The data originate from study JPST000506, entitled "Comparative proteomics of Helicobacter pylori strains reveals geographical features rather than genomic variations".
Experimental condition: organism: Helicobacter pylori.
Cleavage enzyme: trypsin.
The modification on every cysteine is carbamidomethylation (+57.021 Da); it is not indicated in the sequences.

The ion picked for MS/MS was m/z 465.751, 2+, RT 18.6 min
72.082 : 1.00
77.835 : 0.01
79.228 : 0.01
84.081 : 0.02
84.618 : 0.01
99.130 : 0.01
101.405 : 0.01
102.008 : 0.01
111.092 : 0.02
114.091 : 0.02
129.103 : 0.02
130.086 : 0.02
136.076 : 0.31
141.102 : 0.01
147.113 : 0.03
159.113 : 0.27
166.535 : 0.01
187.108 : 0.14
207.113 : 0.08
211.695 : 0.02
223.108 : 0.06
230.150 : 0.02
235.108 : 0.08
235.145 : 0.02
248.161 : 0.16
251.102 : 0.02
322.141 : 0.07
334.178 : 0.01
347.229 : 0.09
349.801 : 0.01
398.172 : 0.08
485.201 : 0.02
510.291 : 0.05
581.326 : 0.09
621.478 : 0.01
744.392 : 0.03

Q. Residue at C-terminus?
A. K, lysine.

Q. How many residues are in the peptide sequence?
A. 8 residues.

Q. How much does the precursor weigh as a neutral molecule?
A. That works out to 929.487 Da: (m/z − 1.00728) × 2.

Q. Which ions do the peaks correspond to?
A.
mz,ion
147.113,y1 +K
248.161,y2 +T
347.229,y3 +V
510.291,y4 +Y
581.326,y5 +A
744.392,y6 +Y
187.108,b2 +VS
129.103,y1-18
130.086,y1-17
230.150,y2-18
159.113,a2
207.113,internal YA-28
223.108,internal SY-28
235.108,internal YA
251.102,internal SY
322.141,internal SYA
334.178,internal AYV
398.172,internal YAY
485.201,internal SYAY
72.082,imm. V
84.081,imm. K-17
136.076,imm. Y

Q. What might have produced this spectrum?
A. VSYAYVTK
Conf.: 99%

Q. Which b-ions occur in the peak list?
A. b2.

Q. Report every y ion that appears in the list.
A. y1, y2, y3, y4, y5 and y6.